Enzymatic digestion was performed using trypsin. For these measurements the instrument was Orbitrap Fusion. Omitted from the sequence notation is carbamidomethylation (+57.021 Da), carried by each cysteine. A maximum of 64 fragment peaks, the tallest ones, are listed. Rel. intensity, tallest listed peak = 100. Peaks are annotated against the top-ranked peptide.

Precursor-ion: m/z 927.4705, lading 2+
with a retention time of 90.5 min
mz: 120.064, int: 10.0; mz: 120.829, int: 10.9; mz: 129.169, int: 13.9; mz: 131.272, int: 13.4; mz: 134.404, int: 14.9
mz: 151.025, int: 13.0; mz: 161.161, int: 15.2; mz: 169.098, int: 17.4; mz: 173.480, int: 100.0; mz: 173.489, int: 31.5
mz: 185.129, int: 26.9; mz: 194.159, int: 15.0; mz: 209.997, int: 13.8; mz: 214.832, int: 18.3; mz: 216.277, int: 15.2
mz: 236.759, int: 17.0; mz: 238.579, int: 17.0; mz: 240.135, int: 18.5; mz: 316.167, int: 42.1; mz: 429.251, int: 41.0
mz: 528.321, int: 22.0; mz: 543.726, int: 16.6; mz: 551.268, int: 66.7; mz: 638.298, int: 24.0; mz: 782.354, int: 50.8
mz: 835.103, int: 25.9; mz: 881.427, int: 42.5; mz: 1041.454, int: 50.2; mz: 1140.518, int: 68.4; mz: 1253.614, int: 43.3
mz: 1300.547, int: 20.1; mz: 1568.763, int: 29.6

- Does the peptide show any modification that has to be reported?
  Negative.

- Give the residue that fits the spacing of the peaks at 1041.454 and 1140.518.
  The interval measures 99.064 and matches valine (V), residue mass 99.068.

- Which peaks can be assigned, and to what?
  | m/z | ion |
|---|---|
| 169.098 | internal PA |
| 185.129 | b2 |
| 316.167 | internal PAF |
| 429.251 | internal PAFL |
| 528.321 | internal PAFLV |
| 551.268 | y4 |
| 638.298 | y5 |
| 782.354 | y7 |
| 881.427 | y8 |
| 1041.454 | y9 |
| 1140.518 | y10 |
| 1253.614 | y11 |
| 1568.763 | y14 |

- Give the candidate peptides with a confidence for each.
  ALTPAFLVCVGSSPFCK [confident, 99%]

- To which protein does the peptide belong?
  Tetratricopeptide repeat protein 4 (TTC4, O95801), residues 359 to 375.